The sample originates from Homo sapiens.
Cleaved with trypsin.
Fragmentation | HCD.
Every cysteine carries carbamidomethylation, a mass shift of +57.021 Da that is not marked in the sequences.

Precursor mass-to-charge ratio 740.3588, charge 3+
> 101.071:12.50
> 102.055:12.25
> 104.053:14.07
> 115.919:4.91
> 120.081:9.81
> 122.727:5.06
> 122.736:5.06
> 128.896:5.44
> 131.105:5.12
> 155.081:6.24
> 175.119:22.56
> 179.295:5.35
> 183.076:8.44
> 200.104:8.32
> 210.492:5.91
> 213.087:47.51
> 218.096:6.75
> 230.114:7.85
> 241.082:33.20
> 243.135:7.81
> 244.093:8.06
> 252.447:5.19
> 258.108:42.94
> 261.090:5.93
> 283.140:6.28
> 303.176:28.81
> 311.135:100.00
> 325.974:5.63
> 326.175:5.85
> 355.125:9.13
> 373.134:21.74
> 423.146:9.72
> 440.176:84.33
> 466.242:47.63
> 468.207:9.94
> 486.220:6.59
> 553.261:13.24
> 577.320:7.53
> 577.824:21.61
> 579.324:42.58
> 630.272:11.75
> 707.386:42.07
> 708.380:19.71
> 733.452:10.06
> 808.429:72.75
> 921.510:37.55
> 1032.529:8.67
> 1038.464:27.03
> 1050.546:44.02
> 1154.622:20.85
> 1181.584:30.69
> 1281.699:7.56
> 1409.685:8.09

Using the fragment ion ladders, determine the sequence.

A neutral mass of 2218.055 Da follows from the precursor at m/z 740.3588 with charge 3+.

y ladder, starting at 19.018 for water plus a proton, read from the C-terminus:
y1 175.119: +156.101 = R
y2 303.176: +128.057 = Q
y3 466.242: +163.066 = Y
y4 579.324: +113.082 = L/I
y5 707.386: +128.062 = Q
y6 808.429: +101.043 = T
y7 921.510: +113.081 = L/I
y8 1050.546: +129.036 = E
y9 1181.584: +131.038 = M
Delta mass, final y ion to intact peptide (MH+): 1037.48 = a stretch of undetermined residues

Here is the b series, read from the N-terminus and starting from a proton (1.007):
b? 183.076: +182.069 = a stretch of undetermined residues
b? 311.135: +128.059 = Q
b? 440.176: +129.041 = E
b? 553.261: +113.085 = L/I
b? 1038.464: +485.203 = a stretch of undetermined residues

What the steps support is <182.069>QEL<485.203>MELTQLYQR; they leave the rest open. Any L could be I.

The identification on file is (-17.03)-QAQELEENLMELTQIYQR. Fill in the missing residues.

Gap 182.069 -> (-17.03)-QA (182.069)
Gap 485.203 -> EENL (485.212)
The whole peptide comes to 2218.058 Da, against 2218.055 measured.

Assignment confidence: very high
Fragment assignments:
imm. Q 101.071
imm. E 102.055
imm. M 104.053
a2 155.081
y1 175.119
b2 183.076
int. AQ 200.104
int. TQ 230.114
int. EL 243.135
int. EN 244.093
int. QE 258.108
int. ME 261.090
a3 283.140
y2 303.176
b3 311.135
int. EEN-H2O 355.125
int. EEN 373.134
b4-NH3 423.146
b4 440.176
y3 466.242
int. LEEN 486.220
b5 553.261
y4 579.324
y5 707.386
y6 808.429
y7 921.510
y8-H2O 1032.529
b9 1038.464
y8 1050.546
y9 1181.584